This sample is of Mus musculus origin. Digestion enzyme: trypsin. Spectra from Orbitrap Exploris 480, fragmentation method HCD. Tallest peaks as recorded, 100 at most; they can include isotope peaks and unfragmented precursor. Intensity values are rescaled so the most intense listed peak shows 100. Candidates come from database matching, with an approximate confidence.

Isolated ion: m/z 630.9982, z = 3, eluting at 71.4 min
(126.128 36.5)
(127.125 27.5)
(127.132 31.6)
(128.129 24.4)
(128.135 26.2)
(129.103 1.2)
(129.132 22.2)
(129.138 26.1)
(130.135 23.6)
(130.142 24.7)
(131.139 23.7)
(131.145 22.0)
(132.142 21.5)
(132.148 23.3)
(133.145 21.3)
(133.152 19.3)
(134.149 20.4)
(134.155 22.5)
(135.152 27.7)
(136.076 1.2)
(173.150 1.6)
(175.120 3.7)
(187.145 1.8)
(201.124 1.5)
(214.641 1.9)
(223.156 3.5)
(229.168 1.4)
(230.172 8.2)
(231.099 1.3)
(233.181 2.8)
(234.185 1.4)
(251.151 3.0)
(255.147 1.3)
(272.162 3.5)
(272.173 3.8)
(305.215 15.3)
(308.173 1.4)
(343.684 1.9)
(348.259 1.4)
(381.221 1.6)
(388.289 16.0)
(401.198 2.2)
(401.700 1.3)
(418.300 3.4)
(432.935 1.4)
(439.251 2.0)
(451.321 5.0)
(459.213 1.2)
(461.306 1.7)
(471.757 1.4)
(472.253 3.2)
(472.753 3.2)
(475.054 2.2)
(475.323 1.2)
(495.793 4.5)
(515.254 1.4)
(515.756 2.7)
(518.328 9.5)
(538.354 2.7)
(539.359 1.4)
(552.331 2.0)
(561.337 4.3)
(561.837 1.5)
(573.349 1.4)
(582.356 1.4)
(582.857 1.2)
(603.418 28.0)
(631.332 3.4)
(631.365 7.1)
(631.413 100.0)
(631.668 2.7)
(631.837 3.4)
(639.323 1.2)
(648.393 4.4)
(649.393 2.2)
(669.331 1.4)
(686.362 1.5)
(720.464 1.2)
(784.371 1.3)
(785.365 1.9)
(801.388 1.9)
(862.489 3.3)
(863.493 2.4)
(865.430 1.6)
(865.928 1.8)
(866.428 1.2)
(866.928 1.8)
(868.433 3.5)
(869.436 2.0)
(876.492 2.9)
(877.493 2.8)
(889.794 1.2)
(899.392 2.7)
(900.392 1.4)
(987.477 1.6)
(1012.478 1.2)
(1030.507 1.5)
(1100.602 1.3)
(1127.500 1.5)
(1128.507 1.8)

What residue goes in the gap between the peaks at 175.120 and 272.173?
The two peaks differ by 97.053; this matches proline (P), residue mass 97.053.

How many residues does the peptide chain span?
It contains 13 residues.

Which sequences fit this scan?
(tmtpro)-LTEVDIDDEERPR
Confidence: secure, 99%

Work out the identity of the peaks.
126.128 (reporter ion), 127.132 (reporter ion), 135.152 (reporter ion), 127.125 (reporter ion), 128.135 (reporter ion), 129.138 (reporter ion), 130.142 (reporter ion), 128.129 (reporter ion), 131.139 (reporter ion), 130.135 (reporter ion), 132.148 (reporter ion), 134.155 (reporter ion), 129.132 (reporter ion), 131.145 (reporter ion), 132.142 (reporter ion), 133.145 (reporter ion), 134.149 (reporter ion), 133.152 (reporter ion), 305.215 (tag ion), 648.393 (b3), 272.173 (y2), 175.120 (y1), 418.300 (b1), 862.489 (b5), 899.392 (y7-NH3), 863.493 (b5 13C), 649.393 (b3 13C), 401.198 (y6^2+), 801.388 (y6), 214.641 (y3^2+), 343.684 (y5^2+), 1128.507 (y9-NH3 13C), 686.362 (y5), 1127.500 (y9-NH3), 515.254 (y8^2+), 669.331 (y5-NH3), 900.392 (y7-NH3 13C), 401.700 (y6^2+ 13C), 255.147 (y2-NH3), 1012.478 (y8-NH3)

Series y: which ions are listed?
y1, y2, y3, y5, y6 and y8.

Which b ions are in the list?
b1, b3 and b5.

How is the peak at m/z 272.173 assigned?
Ion y2 is the peak at m/z 272.173: the last 2 residues (PR), charge 1+.